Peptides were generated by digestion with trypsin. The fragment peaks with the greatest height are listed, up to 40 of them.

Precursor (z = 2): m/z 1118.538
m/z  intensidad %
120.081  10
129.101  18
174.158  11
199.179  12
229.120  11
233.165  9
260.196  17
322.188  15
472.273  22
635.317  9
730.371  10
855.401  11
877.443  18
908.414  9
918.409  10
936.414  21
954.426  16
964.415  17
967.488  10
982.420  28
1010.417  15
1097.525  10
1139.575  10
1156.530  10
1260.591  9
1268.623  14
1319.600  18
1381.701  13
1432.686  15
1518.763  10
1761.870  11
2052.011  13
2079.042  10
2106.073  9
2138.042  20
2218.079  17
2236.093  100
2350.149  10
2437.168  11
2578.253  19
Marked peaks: 260.20 -> y2 +IK; 472.27 -> y4 +PD; 730.37 -> y7 +NGS; 877.44 -> y8 +F; 1139.58 -> y10 +YV; 1268.62 -> y11 +E; 1381.70 -> y12 +L; 1518.76 -> y13 +H; 2052.01 -> y18; 855.40 -> b8; 1097.53 -> b10 +LE; 1260.59 -> b11 +Y; 129.10 -> y1-H2O; 2236.09 -> precursor; 120.08 -> immonium F
Interpretation: PSGSLEFHLEYVFNGSPDIK
Reliability: 0.90
Alternative assignments: none found
Modified residues: none; Chemical formula: C103H150N24O32; Theoretical neutral mass: 2235.0848 Da; Intensity explained: 45%; Observed mass: 2235.061 Da; Residues whose order the peaks leave open: P1-S2, G3-F7, N14-S16, P17-D18, I19-K20